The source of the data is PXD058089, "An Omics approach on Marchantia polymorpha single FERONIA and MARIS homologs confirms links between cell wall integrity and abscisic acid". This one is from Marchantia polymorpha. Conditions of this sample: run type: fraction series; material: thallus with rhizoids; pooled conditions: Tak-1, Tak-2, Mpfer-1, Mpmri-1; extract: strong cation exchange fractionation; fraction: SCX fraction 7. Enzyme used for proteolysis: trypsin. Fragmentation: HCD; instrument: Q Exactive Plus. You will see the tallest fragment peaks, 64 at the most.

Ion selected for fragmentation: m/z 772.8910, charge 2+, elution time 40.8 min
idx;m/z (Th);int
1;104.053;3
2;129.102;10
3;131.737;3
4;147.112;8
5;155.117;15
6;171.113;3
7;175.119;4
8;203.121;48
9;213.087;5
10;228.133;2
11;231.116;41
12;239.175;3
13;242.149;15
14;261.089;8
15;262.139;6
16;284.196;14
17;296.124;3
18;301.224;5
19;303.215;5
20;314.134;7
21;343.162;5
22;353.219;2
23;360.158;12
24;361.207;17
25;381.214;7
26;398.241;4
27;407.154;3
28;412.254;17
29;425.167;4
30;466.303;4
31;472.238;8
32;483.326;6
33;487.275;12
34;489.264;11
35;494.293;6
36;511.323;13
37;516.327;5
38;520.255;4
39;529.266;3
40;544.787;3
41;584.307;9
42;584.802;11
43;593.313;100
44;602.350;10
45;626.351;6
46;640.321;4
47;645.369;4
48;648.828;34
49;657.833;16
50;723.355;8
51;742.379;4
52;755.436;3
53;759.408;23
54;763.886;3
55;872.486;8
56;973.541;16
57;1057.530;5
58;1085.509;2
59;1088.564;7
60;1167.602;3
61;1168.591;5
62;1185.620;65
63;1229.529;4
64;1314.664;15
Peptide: VMEPDTINENVRK (confidence 99%)
Modifications: none; Calculated monoisotopic mass: 1543.7664 Da; Precursor error: +0.7 ppm; Matched intensity: 71%; Backbone bonds with an ion: 11 of 12; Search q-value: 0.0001; From protein: Aminotransferase class I/classII large domain-containing protein (AXG93_4689s1670, A0A176WKI5); Protein's organism: Marchantia polymorpha; Precursor neutral mass: 1543.767 Da; Order not shown by the fragments: N10-V11
Peaks accounted for: 104.053 = M immonium, 129.102 = y1-18, 147.112 = y1, 203.121 = a2, 213.087 = internal PD, 228.133 = internal IN, 231.116 = b2, 261.089 = internal ME, 296.124 = internal PDT-18, 303.215 = y2, 314.134 = internal PDT, 343.162 = internal ENV, 360.158 = b3, 487.275 = y8^2+, 516.327 = y4, 544.787 = y9^2+, 584.307 = y10-18^2+, 584.802 = y10-17^2+, 593.313 = y10^2+, 645.369 = y5, 648.828 = y11-18^2+, 657.833 = y11^2+, 723.355 = y12^2+, 742.379 = y6-17, 759.408 = y6, 763.886 = precursor-18^2+, 872.486 = y7, 973.541 = y8, 1088.564 = y9, 1167.602 = y10-18, 1168.591 = y10-17, 1185.620 = y10, 1314.664 = y11